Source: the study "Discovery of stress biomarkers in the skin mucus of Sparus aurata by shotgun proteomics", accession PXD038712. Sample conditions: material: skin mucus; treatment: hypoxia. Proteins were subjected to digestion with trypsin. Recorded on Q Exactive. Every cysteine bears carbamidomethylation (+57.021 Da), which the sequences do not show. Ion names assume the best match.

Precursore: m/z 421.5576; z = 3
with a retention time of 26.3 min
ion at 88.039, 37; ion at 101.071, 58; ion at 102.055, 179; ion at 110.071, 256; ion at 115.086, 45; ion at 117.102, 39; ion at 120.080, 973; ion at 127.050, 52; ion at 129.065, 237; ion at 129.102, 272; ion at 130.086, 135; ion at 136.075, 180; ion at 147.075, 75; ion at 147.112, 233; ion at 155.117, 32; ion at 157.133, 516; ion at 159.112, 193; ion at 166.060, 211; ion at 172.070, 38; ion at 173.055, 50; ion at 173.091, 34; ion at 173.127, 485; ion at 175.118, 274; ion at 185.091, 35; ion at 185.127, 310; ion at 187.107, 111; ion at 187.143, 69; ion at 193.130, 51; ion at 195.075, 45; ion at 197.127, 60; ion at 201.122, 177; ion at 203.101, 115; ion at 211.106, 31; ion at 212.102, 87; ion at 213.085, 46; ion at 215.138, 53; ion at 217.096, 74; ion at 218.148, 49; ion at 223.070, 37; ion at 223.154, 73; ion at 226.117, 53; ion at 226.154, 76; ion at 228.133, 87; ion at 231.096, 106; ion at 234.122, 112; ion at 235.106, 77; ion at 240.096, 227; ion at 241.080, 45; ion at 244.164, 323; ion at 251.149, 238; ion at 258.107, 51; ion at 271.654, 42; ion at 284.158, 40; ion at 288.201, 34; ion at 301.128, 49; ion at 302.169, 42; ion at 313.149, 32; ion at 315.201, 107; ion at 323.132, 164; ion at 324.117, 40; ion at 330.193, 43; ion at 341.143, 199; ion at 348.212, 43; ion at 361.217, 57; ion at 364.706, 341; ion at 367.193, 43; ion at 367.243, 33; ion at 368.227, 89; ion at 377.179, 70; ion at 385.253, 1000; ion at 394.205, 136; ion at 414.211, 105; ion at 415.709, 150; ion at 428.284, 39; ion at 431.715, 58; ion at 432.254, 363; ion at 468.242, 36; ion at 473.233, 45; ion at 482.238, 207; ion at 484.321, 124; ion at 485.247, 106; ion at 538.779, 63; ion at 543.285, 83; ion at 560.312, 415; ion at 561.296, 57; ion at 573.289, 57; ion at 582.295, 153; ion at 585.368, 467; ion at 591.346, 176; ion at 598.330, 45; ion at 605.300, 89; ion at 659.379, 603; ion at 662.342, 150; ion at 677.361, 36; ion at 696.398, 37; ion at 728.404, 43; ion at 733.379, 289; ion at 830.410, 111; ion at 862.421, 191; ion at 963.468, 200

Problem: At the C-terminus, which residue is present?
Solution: K (lysine).

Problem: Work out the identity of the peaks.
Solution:
  147.112 y1 +K
  432.254 y3 +RE
  561.296 y4 +E
  662.342 y5 +T
  733.379 y6 +A
  367.193 y6^2+
  862.421 y7 +E
  431.715 y7^2+
  963.468 y8 +T
  482.238 y8^2+
  538.779 y9^2+ +L
  582.295 y10^2+ +S
  187.107 b2 +VS
  129.102 y1-H2O
  130.086 y1-NH3
  543.285 y4-H2O
  473.233 y8-H2O^2+
  573.289 y10-H2O^2+
  485.247 b9-H2O^2+
  159.112 a2
  102.055 E immonium

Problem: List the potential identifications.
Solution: VSLTEATEREK - very strong, 99%

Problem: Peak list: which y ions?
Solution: y1, y3, y4, y5, y6, y7, y8, y9 and y10.

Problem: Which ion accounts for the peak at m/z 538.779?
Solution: The m/z 538.779 peak is y9^2+, meaning the last 9 residues (LTEATEREK), charge 2+.